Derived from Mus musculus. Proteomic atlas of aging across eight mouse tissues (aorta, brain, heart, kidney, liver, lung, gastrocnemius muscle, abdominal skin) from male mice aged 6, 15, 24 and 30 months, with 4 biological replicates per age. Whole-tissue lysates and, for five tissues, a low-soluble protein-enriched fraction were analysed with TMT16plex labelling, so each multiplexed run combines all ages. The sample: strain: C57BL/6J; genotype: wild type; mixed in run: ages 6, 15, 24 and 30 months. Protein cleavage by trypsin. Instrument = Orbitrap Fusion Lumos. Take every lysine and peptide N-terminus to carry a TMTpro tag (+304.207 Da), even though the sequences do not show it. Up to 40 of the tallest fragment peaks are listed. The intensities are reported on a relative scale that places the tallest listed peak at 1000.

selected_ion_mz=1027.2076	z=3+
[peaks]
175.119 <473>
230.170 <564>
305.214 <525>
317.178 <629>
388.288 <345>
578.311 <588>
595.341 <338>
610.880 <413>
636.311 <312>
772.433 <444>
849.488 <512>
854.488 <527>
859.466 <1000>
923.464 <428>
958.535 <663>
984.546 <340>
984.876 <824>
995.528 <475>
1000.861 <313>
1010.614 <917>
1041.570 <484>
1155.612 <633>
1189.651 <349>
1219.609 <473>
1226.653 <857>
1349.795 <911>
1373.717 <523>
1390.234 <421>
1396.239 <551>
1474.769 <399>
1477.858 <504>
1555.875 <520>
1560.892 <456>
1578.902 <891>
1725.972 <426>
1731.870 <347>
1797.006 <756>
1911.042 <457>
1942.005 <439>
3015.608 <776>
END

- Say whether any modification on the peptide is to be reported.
  Yes. To report: oxidation on M13 and oxidation on M21.

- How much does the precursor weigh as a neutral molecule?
  Mass (neutral) 3078.601 Da, computed as (m/z − 1.00728) × 3.

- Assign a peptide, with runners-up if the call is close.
  GSEKPLEQTFANM(ox)VSSLGSGM(ox)IR
Confidence in the match: confident, 99%

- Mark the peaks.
  - y9-CH4SO, 859.466
- b4, 1010.614
- b7, 1349.795
- b9, 1578.902
- b11, 1797.006
- y10-CH4SO, 958.535
- b3, 578.311
- b10-H2O²⁺, 854.488
- intact tag, 305.214
- b8, 1477.858
- y1, 175.119
- y12-CH4SO, 1219.609
- b12, 1911.042
- b9-H2O, 1560.892
- y8-CH4SO, 772.433
- y9, 923.464
- b10, 1725.972
- b6²⁺, 610.880
- y6, 636.311